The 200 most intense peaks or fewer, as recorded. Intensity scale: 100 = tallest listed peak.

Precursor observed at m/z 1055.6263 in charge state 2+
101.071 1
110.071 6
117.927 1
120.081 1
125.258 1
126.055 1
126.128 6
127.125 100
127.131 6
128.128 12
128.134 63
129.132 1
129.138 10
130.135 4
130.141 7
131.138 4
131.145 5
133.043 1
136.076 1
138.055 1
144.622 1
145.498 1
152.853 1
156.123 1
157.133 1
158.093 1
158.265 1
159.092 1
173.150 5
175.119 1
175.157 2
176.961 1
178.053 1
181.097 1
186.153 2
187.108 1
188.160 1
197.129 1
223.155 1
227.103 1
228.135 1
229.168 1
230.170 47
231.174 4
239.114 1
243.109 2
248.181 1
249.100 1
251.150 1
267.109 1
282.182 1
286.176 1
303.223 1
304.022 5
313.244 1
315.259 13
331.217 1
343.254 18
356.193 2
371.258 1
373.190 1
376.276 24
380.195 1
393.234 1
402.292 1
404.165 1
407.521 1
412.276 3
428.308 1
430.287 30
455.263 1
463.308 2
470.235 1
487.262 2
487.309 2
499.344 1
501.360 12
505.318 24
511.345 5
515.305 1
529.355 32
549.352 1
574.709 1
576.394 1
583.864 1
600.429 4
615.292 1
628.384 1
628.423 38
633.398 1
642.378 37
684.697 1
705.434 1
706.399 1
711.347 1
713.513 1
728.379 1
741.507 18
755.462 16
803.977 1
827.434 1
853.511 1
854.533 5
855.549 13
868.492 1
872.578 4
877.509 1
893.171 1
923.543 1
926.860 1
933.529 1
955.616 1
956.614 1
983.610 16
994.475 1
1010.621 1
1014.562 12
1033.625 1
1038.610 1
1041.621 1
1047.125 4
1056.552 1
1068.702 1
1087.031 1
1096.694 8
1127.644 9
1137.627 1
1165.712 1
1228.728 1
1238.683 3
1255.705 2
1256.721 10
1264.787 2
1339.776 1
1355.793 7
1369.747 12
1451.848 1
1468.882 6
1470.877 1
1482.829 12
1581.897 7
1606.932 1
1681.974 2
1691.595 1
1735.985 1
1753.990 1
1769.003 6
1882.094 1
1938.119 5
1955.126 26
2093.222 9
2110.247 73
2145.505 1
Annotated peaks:
- immonium Q, 101.071
- immonium H, 110.071
- tag reporter, 126.128
- tag reporter, 127.125
- tag reporter, 127.131
- tag reporter, 128.128
- tag reporter, 128.134
- tag reporter, 129.132
- tag reporter, 129.138
- tag reporter, 130.135
- tag reporter, 130.141
- tag reporter, 131.138
- tag reporter, 131.145
- immonium C(cam), 133.043
- SV internal, 187.108
- LH-CO internal, 223.155
- LN internal, 228.135
- intact tag, 230.170
- intact tag iso1, 231.174
- HE-CO internal, 239.114
- NQ internal, 243.109
- HE-H2O internal, 249.100
- LH internal, 251.150
- HE internal, 267.109
- SVV internal, 286.176
- a1, 315.259
- b1, 343.254
- LNQ internal, 356.193
- LC(+57.02)V internal, 373.190
- y1, 376.276
- LHE internal, 380.195
- a2, 402.292
- b2-H2O, 412.276
- b2, 430.287
- VLNQ internal, 455.263
- y2-H2O, 487.309
- a3, 501.360
- y2, 505.318
- b3-H2O, 511.345
- b3, 529.355
- a4, 600.429
- b4, 628.423
- y3, 642.378
- a5, 713.513
- b5, 741.507
- y4, 755.462
- y5, 854.533
- b6, 855.549
- a7, 955.616
- a7 iso1, 956.614
- b7, 983.610
- y6, 1014.562
- a8, 1068.702
- b8, 1096.694
- y7, 1127.644
- a9, 1228.728
- y8-NH3, 1238.683
- y8, 1255.705
- b9, 1256.721
- b10, 1355.793
- y9, 1369.747
- b11-NH3, 1451.848
- b11, 1468.882
- y10, 1482.829
- y11, 1581.897
- precursor, 2110.247
First choice: (+229.16)-LSVVLNQLC(+57.02)VLHEK(+229.16) (0.99)
Molecular formula: C89[13C]8H166N22[15N]2O25S
Theoretical neutral mass: 2109.2386 Da
Precursor mass error: -0.3 ppm
Explained intensity: 86%
Backbone bonds with an ion: 13 of 13
Protein: Albumin (ALB, P02768)
Location: 477-490
Protein's organism: Homo sapiens
Cleavage: one end was not made by the enzyme

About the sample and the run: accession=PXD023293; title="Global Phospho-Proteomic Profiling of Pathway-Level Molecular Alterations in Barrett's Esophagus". Source organism: Homo sapiens. Sample details: material: esophageal biopsy; multiplexed: Barrett's esophagus, paired adjacent normal and non-Barrett's control biopsies. Proteolytic enzyme: trypsin. Acquired on Q Exactive HF-X. Processing: isotope clusters collapsed and converted to charge 1; other peaks left as measured.